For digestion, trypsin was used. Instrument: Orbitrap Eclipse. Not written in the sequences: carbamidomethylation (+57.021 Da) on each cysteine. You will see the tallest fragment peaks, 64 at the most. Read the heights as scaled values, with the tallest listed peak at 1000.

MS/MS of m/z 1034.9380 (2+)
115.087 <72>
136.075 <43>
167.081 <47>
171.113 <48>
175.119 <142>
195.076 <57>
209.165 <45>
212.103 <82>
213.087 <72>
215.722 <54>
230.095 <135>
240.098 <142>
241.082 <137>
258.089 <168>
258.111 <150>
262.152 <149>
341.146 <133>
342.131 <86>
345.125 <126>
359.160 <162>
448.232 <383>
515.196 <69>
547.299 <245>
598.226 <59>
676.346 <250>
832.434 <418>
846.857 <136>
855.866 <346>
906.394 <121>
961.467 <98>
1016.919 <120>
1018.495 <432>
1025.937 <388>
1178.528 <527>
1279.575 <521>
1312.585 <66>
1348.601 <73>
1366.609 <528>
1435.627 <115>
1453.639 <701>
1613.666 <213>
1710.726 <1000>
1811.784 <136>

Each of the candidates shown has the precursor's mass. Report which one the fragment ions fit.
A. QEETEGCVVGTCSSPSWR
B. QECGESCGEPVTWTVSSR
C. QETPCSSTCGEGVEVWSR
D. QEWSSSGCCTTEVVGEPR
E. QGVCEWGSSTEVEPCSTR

C, QETPCSSTCGEGVEVWSR. Matched fragment ions of the b and y series: 5 for A, 5 for B, 19 for C, 4 for D and 1 for E.

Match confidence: secure, 99%
Ions assigned: 175.119 y1; 230.095 internal PC-CO; 240.098 b2-H2O; 241.082 b2-NH3; 258.089 internal PC; 258.111 b2; 262.152 y2; 341.146 b3-H2O; 342.131 b3-NH3; 345.125 internal PCS; 359.160 b3; 448.232 y3; 547.299 y4; 598.226 b5-H2O; 676.346 y5; 832.434 y7; 846.857 y15-H2O^2; 855.866 y15^2; 906.394 y16^2; 961.467 y8; 1018.495 y9; 1025.937 parent-H2O^2; 1178.528 y10; 1279.575 y11; 1348.601 y12-H2O; 1366.609 y12; 1435.627 y13-H2O; 1453.639 y13; 1613.666 y14; 1710.726 y15; 1811.784 y16